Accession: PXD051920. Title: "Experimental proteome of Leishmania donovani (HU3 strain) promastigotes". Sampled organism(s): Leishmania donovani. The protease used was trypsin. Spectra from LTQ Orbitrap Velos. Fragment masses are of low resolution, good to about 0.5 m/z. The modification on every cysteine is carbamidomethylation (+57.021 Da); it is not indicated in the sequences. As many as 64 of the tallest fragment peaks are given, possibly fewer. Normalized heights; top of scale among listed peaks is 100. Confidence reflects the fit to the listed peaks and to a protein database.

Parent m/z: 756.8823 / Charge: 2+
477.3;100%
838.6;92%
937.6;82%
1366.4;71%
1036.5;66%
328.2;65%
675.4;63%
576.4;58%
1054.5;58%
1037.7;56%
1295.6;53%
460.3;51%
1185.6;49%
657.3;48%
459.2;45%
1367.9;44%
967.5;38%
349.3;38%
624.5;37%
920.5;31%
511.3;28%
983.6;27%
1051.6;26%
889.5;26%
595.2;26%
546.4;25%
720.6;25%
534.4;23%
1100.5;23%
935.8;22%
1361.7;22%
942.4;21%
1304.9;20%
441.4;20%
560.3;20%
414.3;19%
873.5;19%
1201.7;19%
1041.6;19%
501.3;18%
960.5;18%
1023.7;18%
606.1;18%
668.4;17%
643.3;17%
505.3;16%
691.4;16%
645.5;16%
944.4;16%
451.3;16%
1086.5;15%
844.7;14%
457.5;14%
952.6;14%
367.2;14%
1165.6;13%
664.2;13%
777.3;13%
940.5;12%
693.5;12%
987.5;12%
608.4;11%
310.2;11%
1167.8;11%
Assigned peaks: 349.3 y3 +MAK; 477.3 y4 +Q; 576.4 y5 +V; 675.4 y6 +V; 838.6 y7 +Y; 967.5 y8 +E; 1054.5 y9 +S; 1185.6 y10 +M; 328.2 b3 +[Acetyl]-ATI; 459.2 b4 +M; 546.4 b5 +S; 937.6 b8 +EYV; 1036.5 b9 +V; 1295.6 b11 +QM; 310.2 b3-H2O; 441.4 b4-H2O; 657.3 b6-H2O
Proposed peptide: [Acetyl]-ATIMSEYVVQMAK (almost certain, 99%)
Mods: acetylation on the N-terminus
Chemical formula: C66H109N15O21S2
Calculated monoisotopic mass: 1511.7364 Da
Precursor mass error: +9.0 ppm
Bonds covered: 9 of 12
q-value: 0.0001
Precursor neutral mass: 1511.750 Da